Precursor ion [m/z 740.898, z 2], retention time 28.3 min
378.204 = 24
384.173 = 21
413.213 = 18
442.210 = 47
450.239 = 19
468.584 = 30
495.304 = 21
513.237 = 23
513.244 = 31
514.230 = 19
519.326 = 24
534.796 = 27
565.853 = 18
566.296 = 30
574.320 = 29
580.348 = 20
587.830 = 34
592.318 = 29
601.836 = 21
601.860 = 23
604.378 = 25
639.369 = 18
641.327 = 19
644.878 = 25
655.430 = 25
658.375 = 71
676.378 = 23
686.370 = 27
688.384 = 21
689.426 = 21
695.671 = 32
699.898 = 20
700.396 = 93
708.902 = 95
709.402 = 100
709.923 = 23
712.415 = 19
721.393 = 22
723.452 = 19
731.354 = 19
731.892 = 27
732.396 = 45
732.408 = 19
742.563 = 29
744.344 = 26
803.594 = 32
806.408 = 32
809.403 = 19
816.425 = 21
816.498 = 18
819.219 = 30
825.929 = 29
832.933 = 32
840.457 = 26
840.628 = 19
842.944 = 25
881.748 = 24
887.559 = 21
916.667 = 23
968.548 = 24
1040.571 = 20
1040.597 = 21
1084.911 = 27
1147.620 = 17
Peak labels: 513.237 y(4) | 641.327 y(5) +K | 676.378 y(12)^2+ | 840.457 b(8) | 968.548 b(9) +K | 601.836 b(11)^2+ +AY | 658.375 b(12)^2+ +L | 378.204 y(3)-CH4SO | 731.892 parent-H2O^2+ | 732.396 parent-NH3^2+
Top candidate: EGLEAARLKAYLM(ox)
Confidence: very likely
Also possible: none in contention
Modifications: oxidation on M13; Formula: C65H109N17O20S; Cleavages seen: 5 of 12; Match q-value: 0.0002; Source protein: Betaine--homocysteine S-methyltransferase 1 (Bhmt, O35490); Species: Mus musculus; Order not shown by the fragments: G2-L8, A10-Y11

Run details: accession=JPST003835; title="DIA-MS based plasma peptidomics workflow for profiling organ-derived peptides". Sampled organism(s): Mus musculus. The sample: material: liver; extract: endogenous peptide extract. No protease was used to prepare these peptides. Instrument = timsTOF HT.